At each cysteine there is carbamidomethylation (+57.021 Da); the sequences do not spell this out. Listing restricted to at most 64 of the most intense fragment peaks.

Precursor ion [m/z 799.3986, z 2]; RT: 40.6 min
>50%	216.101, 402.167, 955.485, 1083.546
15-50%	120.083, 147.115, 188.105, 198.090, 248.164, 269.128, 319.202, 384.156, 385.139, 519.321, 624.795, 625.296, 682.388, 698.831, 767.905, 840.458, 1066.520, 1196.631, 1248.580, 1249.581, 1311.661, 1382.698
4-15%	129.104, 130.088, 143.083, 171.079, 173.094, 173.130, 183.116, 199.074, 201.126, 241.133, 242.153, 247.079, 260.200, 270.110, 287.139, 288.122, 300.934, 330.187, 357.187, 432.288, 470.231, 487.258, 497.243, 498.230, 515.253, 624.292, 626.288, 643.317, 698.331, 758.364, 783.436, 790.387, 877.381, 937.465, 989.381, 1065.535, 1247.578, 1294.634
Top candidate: NTADLQDGTYSLATK
How sure: almost certain, 99%
Precursor error: +12.2 ppm | Intensity explained: 76% | Cleavages seen: 13 of 14 | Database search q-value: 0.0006 | Source protein: Extracellular electron transfer flavoprotein PplA (pplA, A0AAW9K6Z1) | Residues: 183-197 | Organism: Carnobacterium maltaromaticum | Measured neutral mass: 1596.783 Da
Peaks accounted for:
mz,ion
129.104,y(1)-H2O
130.088,y(1)-NH3
147.115,y(1)
173.094,internal TA
173.130,internal SL-CO
183.116,internal SL-H2O
188.105,a(2)
198.090,b(2)-H2O
199.074,b(2)-NH3
201.126,internal SL
216.101,b(2)
242.153,internal LQ
248.164,y(2)
269.128,b(3)-H2O
270.110,b(3)-NH3
287.139,b(3)
288.122,internal TAD
319.202,y(3)
384.156,b(4)-H2O
385.139,b(4)-NH3
402.167,b(4)
432.288,y(4)
487.258,a(5)
497.243,b(5)-H2O
498.230,b(5)-NH3
515.253,b(5)
519.321,y(5)
626.288,b(6)-NH3
643.317,b(6)
682.388,y(6)
783.436,y(7)
790.387,precursor-H2O++
840.458,y(8)
955.485,y(9)
1065.535,y(10)-H2O
1066.520,y(10)-NH3
1083.546,y(10)
1196.631,y(11)
1294.634,y(12)-NH3
1311.661,y(12)
1382.698,y(13)

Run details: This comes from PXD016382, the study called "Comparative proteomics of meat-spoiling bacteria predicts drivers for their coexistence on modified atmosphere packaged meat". The sample: material: bacterial cells; medium: meat simulation medium; time: exponential growth phase. Proteins were proteolysed with trypsin. The mass spectrometer used was Q Exactive HF-X, with HCD as the fragmentation method.